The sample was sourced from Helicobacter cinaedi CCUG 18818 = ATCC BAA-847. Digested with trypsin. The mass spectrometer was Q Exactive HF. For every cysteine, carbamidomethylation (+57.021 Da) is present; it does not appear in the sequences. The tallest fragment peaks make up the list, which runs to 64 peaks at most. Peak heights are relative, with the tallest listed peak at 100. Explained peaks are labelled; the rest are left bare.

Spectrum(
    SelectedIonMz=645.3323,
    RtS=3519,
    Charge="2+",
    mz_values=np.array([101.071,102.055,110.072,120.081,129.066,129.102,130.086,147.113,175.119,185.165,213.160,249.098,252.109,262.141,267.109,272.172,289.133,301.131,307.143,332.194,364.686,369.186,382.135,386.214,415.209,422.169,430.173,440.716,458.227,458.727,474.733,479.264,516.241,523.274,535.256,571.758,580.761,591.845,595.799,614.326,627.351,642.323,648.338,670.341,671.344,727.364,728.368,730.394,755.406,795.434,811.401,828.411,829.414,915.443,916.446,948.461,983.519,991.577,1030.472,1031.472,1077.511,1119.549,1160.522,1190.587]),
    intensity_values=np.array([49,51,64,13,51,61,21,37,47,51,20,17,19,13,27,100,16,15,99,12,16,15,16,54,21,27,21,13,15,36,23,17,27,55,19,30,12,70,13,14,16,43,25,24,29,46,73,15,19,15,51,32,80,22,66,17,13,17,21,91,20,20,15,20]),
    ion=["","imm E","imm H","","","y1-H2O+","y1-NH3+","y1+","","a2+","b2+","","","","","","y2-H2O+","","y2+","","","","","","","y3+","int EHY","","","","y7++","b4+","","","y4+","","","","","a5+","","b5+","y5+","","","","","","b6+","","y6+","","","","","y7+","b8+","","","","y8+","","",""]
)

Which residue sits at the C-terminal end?
That is lysine (K).

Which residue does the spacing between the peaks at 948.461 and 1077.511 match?
The distance between the peaks is 129.050, which fits the residue mass of glutamate (E), 129.043.

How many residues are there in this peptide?
The peptide has 10 residues.

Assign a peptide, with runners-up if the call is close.
IVEHYLLDCK, 95%

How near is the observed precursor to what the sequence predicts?
A theoretical m/z of 645.3316 puts the error at +1.2 ppm.

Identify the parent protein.
Indole-3-glycerol-phosphate synthase (HCCG_02137, A0ABN0BD50), residues 93 to 102 (other genes whose proteins hold it: 1).